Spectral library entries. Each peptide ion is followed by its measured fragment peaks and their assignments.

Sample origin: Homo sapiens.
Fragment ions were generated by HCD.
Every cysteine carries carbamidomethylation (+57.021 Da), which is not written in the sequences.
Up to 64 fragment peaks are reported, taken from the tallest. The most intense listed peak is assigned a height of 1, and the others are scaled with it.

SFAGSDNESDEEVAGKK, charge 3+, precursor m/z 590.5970
116.10 | 0.02
120.08 | 0.16 immonium F
129.10 | 0.04 y1-H2O
136.07 | 0.04
146.80 | 0.03
147.11 | 0.03 y1
186.15 | 0.03
207.11 | 1.00 a2
235.11 | 0.31 b2
255.02 | 0.06
288.04 | 0.04
294.95 | 0.08
305.99 | 0.03
311.92 | 0.03
332.23 | 0.05 y3
339.18 | 0.04
403.27 | 0.08 y4
446.15 | 0.04 internal SDNE
453.99 | 0.07
454.97 | 0.29
455.05 | 0.03
464.96 | 0.06
465.95 | 0.04
496.99 | 0.04
498.24 | 0.05
502.33 | 0.06 y5
543.28 | 0.04
660.80 | 0.06 y12²⁺
704.31 | 0.07 y13²⁺
724.32 | 0.06 y14-NH3²⁺
732.83 | 0.26 y14²⁺
759.84 | 0.06 y15-NH3²⁺
768.35 | 0.26 y15²⁺
768.84 | 0.31
791.39 | 0.05
875.45 | 0.05 y8
962.47 | 0.19 y9
976.41 | 0.04
Certainty: almost certain

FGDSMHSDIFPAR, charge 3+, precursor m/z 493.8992
110.07 | 0.15 immonium H
120.08 | 1.00 immonium F
120.09 | 0.04
129.10 | 0.04
136.08 | 0.03
143.12 | 0.03
169.13 | 0.05
175.12 | 0.16 y1
177.10 | 0.04 a2
201.13 | 0.04
206.92 | 0.03
225.10 | 0.03 internal HS
232.21 | 0.03
260.09 | 0.04 internal GDS
284.01 | 0.03
326.18 | 0.06 y3-NH3
343.21 | 0.18 y3
434.58 | 0.03
450.34 | 0.04
463.24 | 0.05
471.75 | 0.19 y8²⁺
476.45 | 0.03
479.98 | 0.04
486.30 | 0.05
490.28 | 0.08 y4
492.29 | 0.04
500.20 | 0.05
507.00 | 0.04
581.28 | 0.05
603.36 | 0.13 y5
639.81 | 0.04
666.81 | 0.18 y12²⁺
805.43 | 0.34 y7
942.48 | 0.07 y8
1187.45 | 0.05
Certainty: almost certain

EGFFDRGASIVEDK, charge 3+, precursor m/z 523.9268
101.07 | 0.04
102.06 | 0.12 a1
103.05 | 0.04
104.05 | 0.04
110.07 | 0.13
120.08 | 1.00 immonium F
129.10 | 0.32 y1-H2O
130.09 | 0.20 y1-NH3
136.08 | 0.28
143.12 | 0.05
147.11 | 0.31 y1
155.08 | 0.04
155.12 | 0.05
159.09 | 0.06
169.06 | 0.08 b2-H2O
173.13 | 0.11 internal SI-CO
175.12 | 0.04
185.06 | 0.05
187.11 | 0.04
187.15 | 0.04
199.18 | 0.06
201.12 | 0.12 internal SI
203.07 | 0.03
203.12 | 0.04
204.14 | 0.04
211.05 | 0.05
215.14 | 0.06
217.14 | 0.04
226.12 | 0.04
229.12 | 0.04 internal VE
231.06 | 0.04
244.17 | 0.06
246.18 | 0.07
260.20 | 0.07
262.14 | 0.21 y2
283.14 | 0.19
288.14 | 0.06
311.14 | 0.04
331.11 | 0.09
339.20 | 0.08
341.22 | 0.18
373.17 | 0.14 y3-H2O
391.18 | 0.09 y3
412.26 | 0.05
487.77 | 0.04 y9²⁺
490.25 | 0.22 y4
534.30 | 0.05
545.28 | 0.13 y10²⁺
573.34 | 0.04
575.35 | 0.04
603.34 | 0.05 y5
606.33 | 0.08
618.82 | 0.19 y11²⁺
656.37 | 0.04
682.36 | 0.08
690.37 | 0.07 y6
692.36 | 0.05
704.39 | 0.07
737.37 | 0.04
791.35 | 0.05 b7-H2O
817.41 | 0.08
818.46 | 0.05
834.39 | 0.04
949.42 | 0.05 b9-H2O
Certainty: almost certain

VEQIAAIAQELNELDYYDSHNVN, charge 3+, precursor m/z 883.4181
101.07 | 0.38 immonium Q
102.06 | 0.14 immonium E
110.07 | 0.12 immonium H
120.08 | 0.30
133.06 | 0.62 y1
136.08 | 0.49 immonium Y
147.11 | 0.13
173.13 | 0.23
183.15 | 0.17
185.13 | 0.19 internal IA
200.10 | 0.34 internal AQ
201.12 | 0.34 a2
211.14 | 0.29
214.15 | 0.12 internal QI-CO
228.13 | 0.17 internal LN
229.12 | 0.39 b2
242.15 | 0.23 internal QI
244.09 | 0.25 internal NE
256.17 | 0.26 internal IAA
258.11 | 0.30 internal EQ
268.17 | 0.24
313.19 | 0.20 internal QIA
329.15 | 0.29 y3-NH3
353.18 | 0.14 internal EQI-H2O
357.18 | 1.00 b3
367.20 | 0.17
371.19 | 0.16 internal EQI
424.22 | 0.17
442.23 | 0.24 internal EQIA
470.26 | 0.17 b4
483.23 | 0.18 y4
499.25 | 0.13
513.27 | 0.24
541.30 | 0.28 b5
553.23 | 0.22 y5-NH3
570.26 | 0.15 y5
612.33 | 0.58 b6
617.23 | 0.14
626.35 | 0.16
685.29 | 0.24 y6
716.30 | 0.21
725.42 | 0.42 b7
771.43 | 0.41
780.29 | 0.14
796.45 | 0.15 b8
848.35 | 0.30 y7
879.36 | 0.20
895.32 | 0.14
940.47 | 0.17
994.39 | 0.33 y8-NH3
1011.41 | 0.26 y8
1041.54 | 0.22
1042.55 | 0.25
1053.56 | 0.20 b10
1109.41 | 0.18 y9-NH3
1126.44 | 0.46 y9
1141.59 | 0.13
1142.59 | 0.52
1143.59 | 0.61
1239.53 | 0.21 y10
1241.66 | 0.14
1242.66 | 0.22
1452.79 | 0.17
1509.81 | 0.13
Certainty: almost certain

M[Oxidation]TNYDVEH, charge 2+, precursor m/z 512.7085
102.06 | 0.03 immonium E
110.07 | 0.54 immonium H
112.08 | 0.08
120.08 | 0.05
129.07 | 0.11
129.10 | 0.22
130.09 | 0.11
136.08 | 0.25 immonium Y
139.09 | 0.02
140.07 | 0.02
147.11 | 0.11
148.04 | 0.02
156.08 | 1.00 y1
157.10 | 0.14
166.05 | 0.02
185.09 | 0.08 b2-CH4SO
198.09 | 0.12
203.09 | 0.02
205.07 | 0.02
221.10 | 0.13 a2
226.08 | 0.05
226.12 | 0.07
231.08 | 0.05 b2-H2O
244.13 | 0.03
249.09 | 0.25 b2
250.12 | 0.06 internal NY-CO
253.09 | 0.03
257.16 | 0.02
258.15 | 0.05
267.11 | 0.28 y2-H2O
278.12 | 0.07 internal NY
285.12 | 0.32 y2
302.08 | 0.03
344.13 | 0.03
363.13 | 0.03 b3
371.64 | 0.04
372.12 | 0.02
384.19 | 0.23 y3
389.15 | 0.06
393.14 | 0.09 internal NYD
405.18 | 0.02
421.67 | 0.03
430.18 | 0.03 y7-H2O²⁺
449.68 | 0.03
458.19 | 0.02
469.70 | 0.12
471.70 | 0.03
481.21 | 0.06 y4-H2O
487.15 | 0.03
499.22 | 0.29 y4
503.70 | 0.06 precursor-H2O²⁺
504.18 | 0.08
505.16 | 0.02
519.24 | 0.02
662.28 | 0.23 y5
668.33 | 0.07
672.29 | 0.03
759.30 | 0.08 y6-NH3
776.32 | 0.25 y6
781.41 | 0.03
877.37 | 0.03 y7
878.38 | 0.03 y7+i
887.36 | 0.12
888.34 | 0.06
Certainty: almost certain

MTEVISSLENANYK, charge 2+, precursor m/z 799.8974
129.10 | 0.07 y1-H2O
136.08 | 0.08 immonium Y
147.11 | 0.08 y1
159.09 | 0.03
160.08 | 0.11
175.12 | 0.06
183.12 | 0.03 internal IS-H2O
185.17 | 0.03
199.07 | 0.06
201.12 | 0.10 internal IS
205.10 | 0.13 a2
213.09 | 0.03 internal TE-H2O
215.09 | 0.31 b2-H2O
215.14 | 0.03
216.10 | 0.23 internal EN-CO
217.14 | 0.03
226.08 | 0.10 internal EN-H2O
229.12 | 0.08 internal EV
231.10 | 0.10 internal TE
233.10 | 0.21 b2
244.09 | 0.34 internal EN
310.18 | 0.10 y2
312.16 | 0.06 internal TEV-H2O
322.14 | 0.02
330.17 | 0.28 internal TEV
340.15 | 0.06
344.13 | 0.53 b3-H2O
347.23 | 0.07
357.18 | 0.14 internal LEN
362.14 | 0.57 b3
424.23 | 0.13 y3
433.22 | 0.21 a4
443.20 | 0.08 b4-H2O
443.25 | 0.05 internal TEVI
461.21 | 0.37 b4
495.26 | 0.11 y4
510.30 | 0.08
529.28 | 0.02
546.30 | 0.04 a5
574.30 | 0.06 b5
581.33 | 0.08
592.28 | 0.03 y5-NH3
609.30 | 0.22 y5
738.35 | 0.24 y6
744.40 | 0.06
792.37 | 0.03
831.43 | 0.22
851.43 | 0.16 y7
852.45 | 0.07
938.46 | 0.35 y8
943.50 | 0.02
960.47 | 0.29
1007.50 | 0.03
1008.48 | 0.07 y9-NH3
1025.50 | 1.00 y9
1073.56 | 0.27
1120.59 | 0.03
1121.56 | 0.03 y10-NH3
1138.58 | 0.63 y10
1212.58 | 0.03
1237.66 | 0.17 y11
1316.65 | 0.03
1348.70 | 0.02
1366.69 | 0.09 y12
Certainty: almost certain